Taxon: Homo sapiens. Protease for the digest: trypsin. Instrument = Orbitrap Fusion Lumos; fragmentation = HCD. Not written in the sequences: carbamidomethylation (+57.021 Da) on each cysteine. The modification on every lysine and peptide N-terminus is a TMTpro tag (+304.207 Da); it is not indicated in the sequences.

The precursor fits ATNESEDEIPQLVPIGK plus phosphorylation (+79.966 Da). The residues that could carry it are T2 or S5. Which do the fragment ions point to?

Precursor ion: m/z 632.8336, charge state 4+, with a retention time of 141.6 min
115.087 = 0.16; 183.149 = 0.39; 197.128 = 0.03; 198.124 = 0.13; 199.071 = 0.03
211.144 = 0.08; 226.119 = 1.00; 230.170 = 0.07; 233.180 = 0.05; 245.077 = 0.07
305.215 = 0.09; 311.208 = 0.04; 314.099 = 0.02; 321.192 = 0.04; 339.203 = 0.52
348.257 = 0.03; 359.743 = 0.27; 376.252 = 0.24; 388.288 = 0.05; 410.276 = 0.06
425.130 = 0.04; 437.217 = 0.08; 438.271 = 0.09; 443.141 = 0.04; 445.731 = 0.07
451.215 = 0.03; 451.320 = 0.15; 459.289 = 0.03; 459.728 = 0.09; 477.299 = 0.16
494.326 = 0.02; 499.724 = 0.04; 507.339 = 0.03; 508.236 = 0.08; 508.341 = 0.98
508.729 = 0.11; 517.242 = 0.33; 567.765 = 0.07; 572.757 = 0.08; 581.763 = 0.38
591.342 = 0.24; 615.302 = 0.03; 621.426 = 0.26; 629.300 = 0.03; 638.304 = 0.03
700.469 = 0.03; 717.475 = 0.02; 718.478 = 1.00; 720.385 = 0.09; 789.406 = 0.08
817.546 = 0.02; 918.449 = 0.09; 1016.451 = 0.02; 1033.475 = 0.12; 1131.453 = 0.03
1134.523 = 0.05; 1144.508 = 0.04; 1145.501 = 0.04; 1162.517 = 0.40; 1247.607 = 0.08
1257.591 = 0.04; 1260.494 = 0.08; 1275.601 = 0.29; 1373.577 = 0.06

site: S5 | peptide: ATNES[Phospho]EDEIPQLVPIGK. The observation of b2 at 477.299, b3 at 591.342 and b4 at 720.385 is consistent with S5 and inconsistent with T2.

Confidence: 99%
Fragment annotation:
* 183.149 = int(IP-CO)
* 197.128 = int(VP)
* 198.124 = int(PQ-CO)
* 211.144 = int(IP)
* 226.119 = int(PQ)
* 245.077 = int(ED)
* 305.215 = whole tag
* 339.203 = int(IPQ)
* 348.257 = a1
* 359.743 = y4^2
* 376.252 = b1
* 438.271 = int(PQLV)
* 451.320 = y1
* 459.289 = b2-H2O
* 477.299 = b2
* 508.341 = y2
* 591.342 = b3
* 621.426 = y3
* 700.469 = y4-H2O
* 718.478 = y4
* 720.385 = b4
* 789.406 = b5-H3PO4
* 817.546 = y5
* 918.449 = b6-H3PO4
* 1033.475 = b7-H3PO4
* 1131.453 = b7
* 1162.517 = b8-H3PO4
* 1260.494 = b8
* 1275.601 = b9-H3PO4
* 1373.577 = b9